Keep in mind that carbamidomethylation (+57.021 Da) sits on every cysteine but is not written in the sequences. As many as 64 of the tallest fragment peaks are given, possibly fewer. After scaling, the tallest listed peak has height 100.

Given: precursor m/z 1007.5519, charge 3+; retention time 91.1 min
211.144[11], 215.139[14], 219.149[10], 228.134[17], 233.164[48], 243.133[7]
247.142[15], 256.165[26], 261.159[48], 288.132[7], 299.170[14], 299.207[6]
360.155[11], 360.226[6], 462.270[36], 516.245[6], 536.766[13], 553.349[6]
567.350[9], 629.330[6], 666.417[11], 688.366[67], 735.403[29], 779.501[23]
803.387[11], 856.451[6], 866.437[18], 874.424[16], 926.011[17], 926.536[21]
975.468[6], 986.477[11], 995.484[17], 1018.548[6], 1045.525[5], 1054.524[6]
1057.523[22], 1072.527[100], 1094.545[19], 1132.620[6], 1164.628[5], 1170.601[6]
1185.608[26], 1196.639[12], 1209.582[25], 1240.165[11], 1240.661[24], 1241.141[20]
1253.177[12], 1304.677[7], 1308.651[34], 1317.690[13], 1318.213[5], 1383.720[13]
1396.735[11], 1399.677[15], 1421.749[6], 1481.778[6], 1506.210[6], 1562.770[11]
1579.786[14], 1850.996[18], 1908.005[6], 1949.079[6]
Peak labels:
y10: 1072.53
y6: 688.37
y4: 462.27
b3: 256.17
y11: 1185.61
b10: 1057.52
y17: 1851.00
y17++: 926.01
y8: 874.42
y13: 1399.68
int(EL-CO): 215.14
y10++: 536.77
y24++: 1317.69
y22++: 1196.64
y23++: 1253.18
int(LP): 211.14
int(PLLKDV): 666.42
y7: 803.39
b9: 986.48
int(VME): 360.16
int(PLLKD): 567.35
int(EL): 243.13
y9: 975.47
b11: 1170.60
b6: 629.33
b18: 1949.08
b5: 516.25
y10-H2O: 1054.52
Peptide: GVVMELEDLALPLLKDVLPTADPEPAFK
ID confidence: 0.90
Calculated mass: 3019.6192 Da
Explained intensity: 49%
Bonds covered: 15 of 27
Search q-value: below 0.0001
Protein: Malate dehydrogenase (100119291, A0A7M7G6L7)
Residues: 52-79
Species: Nasonia vitripennis
Measured neutral mass: 3019.634 Da

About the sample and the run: Taxon: Nasonia vitripennis. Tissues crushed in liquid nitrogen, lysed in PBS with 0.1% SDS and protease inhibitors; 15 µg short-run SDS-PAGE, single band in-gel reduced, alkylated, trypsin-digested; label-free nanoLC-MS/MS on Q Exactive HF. Proteolytic enzyme: trypsin. Instrument | Q Exactive HF.